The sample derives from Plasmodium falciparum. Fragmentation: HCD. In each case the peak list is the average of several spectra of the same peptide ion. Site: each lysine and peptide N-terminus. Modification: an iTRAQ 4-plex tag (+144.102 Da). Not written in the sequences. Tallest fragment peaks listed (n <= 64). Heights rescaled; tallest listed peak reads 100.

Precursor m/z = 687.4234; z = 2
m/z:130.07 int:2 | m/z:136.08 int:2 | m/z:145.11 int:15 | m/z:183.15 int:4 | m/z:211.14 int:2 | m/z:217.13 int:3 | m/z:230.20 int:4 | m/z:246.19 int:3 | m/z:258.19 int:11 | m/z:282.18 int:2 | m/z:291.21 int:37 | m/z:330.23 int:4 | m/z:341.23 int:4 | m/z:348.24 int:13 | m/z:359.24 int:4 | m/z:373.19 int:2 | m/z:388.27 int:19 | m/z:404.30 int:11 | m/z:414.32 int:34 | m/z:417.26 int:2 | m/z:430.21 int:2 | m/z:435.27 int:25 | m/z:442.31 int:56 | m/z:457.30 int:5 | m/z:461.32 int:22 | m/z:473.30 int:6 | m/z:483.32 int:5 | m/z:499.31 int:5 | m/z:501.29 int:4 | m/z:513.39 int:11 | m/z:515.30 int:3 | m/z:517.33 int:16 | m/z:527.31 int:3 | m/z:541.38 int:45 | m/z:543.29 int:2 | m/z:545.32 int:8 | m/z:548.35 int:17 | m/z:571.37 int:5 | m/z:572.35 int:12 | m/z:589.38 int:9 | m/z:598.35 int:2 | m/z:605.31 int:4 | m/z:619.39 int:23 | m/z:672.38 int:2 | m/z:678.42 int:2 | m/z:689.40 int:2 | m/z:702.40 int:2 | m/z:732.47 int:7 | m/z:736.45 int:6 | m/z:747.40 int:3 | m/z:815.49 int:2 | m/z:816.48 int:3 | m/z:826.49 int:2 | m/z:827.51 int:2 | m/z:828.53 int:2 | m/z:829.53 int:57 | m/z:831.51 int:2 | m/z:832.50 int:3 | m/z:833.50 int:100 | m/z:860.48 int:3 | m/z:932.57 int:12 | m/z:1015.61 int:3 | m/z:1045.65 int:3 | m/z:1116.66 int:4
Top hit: ITWPIALSGK
Estimated probability: 99%
Modified residues: only the fixed ones; Formula: C60[13C]6H108N14[15N]2O15; Theoretical neutral mass: 1372.8322 Da; Explained intensity: 38%; Order taken from the database: none
Peak annotations: y7+ = 829.53, y1+ = 291.21, y3+ = 435.27, y5+ = 619.39, y4+ = 548.35, a3+ = 517.33, intact tag = 145.11, y2+ = 348.24, b1+ = 258.19, b3+ = 545.32, y6+ = 732.47, y8-H2O++ = 499.31, a1+ = 230.20, b2-H2O+ = 341.23, y9+ = 1116.66, b2+ = 359.24, b3-H2O+ = 527.31, y8+ = 1015.61, PIA internal = 282.18, y3-H2O+ = 417.26, p-H2O++ = 678.42, b6+ = 826.49, b6+ M+1 = 827.51